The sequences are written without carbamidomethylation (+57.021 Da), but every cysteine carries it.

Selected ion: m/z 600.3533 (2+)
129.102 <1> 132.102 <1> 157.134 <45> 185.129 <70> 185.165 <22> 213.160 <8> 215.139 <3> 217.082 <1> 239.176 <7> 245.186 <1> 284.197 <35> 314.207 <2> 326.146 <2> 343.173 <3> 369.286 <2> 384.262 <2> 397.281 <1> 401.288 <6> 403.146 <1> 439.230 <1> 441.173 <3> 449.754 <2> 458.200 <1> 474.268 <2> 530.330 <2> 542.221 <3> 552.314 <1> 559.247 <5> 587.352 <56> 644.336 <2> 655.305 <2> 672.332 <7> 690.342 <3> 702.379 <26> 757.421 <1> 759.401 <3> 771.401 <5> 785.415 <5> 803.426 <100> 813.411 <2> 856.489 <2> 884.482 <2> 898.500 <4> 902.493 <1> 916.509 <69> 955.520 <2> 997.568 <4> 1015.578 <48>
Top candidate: AIVITDGERIL
Reliability: 99%
PTMs: none; Formula: C53H94N14O17; Calculated monoisotopic mass: 1198.6921 Da; Error: -0.1 ppm; Explained intensity: 90%; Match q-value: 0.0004; Source protein: Malic enzyme (men-1, Q9U296); Location: 185-195; Protein's organism: Caenorhabditis elegans; Order not shown by the fragments: A1-I2
Fragment matches:
* 132.102 = y1
* 245.186 = y2
* 401.288 = y3
* 530.330 = y4
* 587.352 = y5
* 702.379 = y6
* 803.426 = y7
* 916.509 = y8
* 1015.578 = y9
* 185.129 = b2
* 284.197 = b3
* 397.281 = b4
* 955.520 = b9
* 384.262 = y3-NH3
* 785.415 = y7-H2O
* 898.500 = y8-H2O
* 449.754 = y8-H2O^2
* 997.568 = y9-H2O
* 157.134 = a2
* 369.286 = a4
* 185.165 = IV-CO internal
* 213.160 = IV internal
* 215.139 = IT internal
* 217.082 = TD internal
* 314.207 = VIT internal
* 343.173 = GER internal
* 403.146 = TDGE internal
* 458.200 = DGER internal

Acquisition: The sample material stems from Caenorhabditis elegans. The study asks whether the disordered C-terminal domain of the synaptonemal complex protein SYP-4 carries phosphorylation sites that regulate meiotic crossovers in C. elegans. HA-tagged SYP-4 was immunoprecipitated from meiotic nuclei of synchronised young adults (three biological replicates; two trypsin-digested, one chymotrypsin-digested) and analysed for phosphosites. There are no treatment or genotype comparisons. Enzyme used for proteolysis: chymotrypsin.